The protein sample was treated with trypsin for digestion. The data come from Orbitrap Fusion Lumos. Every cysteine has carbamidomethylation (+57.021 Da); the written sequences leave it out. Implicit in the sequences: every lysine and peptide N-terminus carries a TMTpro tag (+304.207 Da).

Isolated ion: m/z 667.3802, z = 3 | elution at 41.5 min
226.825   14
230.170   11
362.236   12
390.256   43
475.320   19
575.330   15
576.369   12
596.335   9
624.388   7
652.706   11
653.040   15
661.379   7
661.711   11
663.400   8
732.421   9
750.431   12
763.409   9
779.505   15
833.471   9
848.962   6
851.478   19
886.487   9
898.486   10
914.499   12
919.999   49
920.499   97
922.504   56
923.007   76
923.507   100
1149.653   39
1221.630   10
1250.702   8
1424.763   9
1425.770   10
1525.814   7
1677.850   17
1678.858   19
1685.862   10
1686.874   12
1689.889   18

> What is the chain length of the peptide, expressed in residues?
Number of residues: 14.

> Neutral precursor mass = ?
Neutral mass: 1999.119 Da; formula: (m/z − 1.00728) × 3.

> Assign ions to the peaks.
* 362.236 = b1
* 390.256 = y4^2
* 475.320 = b2
* 575.330 = y8^2
* 576.369 = b3
* 661.379 = prec-H2O^3
* 661.711 = prec-H2O^3 M+1
* 663.400 = b4
* 732.421 = b5-H2O
* 750.431 = b5
* 763.409 = y12^2
* 779.505 = y4
* 833.471 = b6-H2O
* 851.478 = b6
* 1149.653 = y8
* 1221.630 = b10
* 1250.702 = y9
* 1424.763 = y11
* 1425.770 = y11 M+1
* 1525.814 = y12

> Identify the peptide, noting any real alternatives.
GLTSSTPTGDATKR
Certainty: very high

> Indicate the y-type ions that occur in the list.
y4, y8, y9, y11 and y12.